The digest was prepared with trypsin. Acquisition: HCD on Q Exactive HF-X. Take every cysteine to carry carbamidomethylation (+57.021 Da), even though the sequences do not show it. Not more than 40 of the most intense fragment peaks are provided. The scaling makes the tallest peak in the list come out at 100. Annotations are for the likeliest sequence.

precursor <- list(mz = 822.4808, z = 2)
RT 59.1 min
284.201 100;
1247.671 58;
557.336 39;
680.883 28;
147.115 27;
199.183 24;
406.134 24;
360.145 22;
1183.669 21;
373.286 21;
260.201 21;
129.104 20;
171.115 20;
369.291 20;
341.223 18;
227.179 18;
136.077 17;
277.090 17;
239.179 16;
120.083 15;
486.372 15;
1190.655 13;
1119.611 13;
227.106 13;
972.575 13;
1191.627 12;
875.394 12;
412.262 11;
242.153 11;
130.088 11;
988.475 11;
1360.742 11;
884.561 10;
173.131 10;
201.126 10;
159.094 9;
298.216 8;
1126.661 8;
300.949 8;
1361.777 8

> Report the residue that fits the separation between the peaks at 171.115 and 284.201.
The distance between the peaks is 113.086, which fits the residue mass of leucine or isoleucine (L/I), 113.084.

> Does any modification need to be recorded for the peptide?
Reportable modification: yes; oxidation on M7.

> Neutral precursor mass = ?
1642.947 Da, i.e. (m/z − 1.00728) × 2.

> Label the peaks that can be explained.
[(147.115, "y1 +K"), (260.201, "y2 +L"), (373.286, "y3 +L"), (486.372, "y4 +I"), (972.575, "y8"), (1119.611, "y9 +M(ox)"), (1190.655, "y10 +A"), (1247.671, "y11 +G"), (680.883, "y12++ +I"), (171.115, "b2 +IG"), (284.201, "b3 +I"), (129.104, "y1-H2O"), (130.088, "y1-NH3"), (1183.669, "y11-CH4SO"), (199.183, "internal-II-CO"), (227.179, "internal-II"), (242.153, "internal-IGA"), (277.090, "internal-M(ox)E"), (341.223, "internal-GIIG"), (406.134, "internal-M(ox)EE")]

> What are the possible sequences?
IGIIGAM(ox)EEEVILLK (very strong, 99%)

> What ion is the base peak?
The peak at m/z 284.201 comes from b3, that is, the first 3 residues (IGI), charge 1+.

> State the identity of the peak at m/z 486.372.
The ion y4 accounts for m/z 486.372: the last 4 residues (ILLK), charge 1+.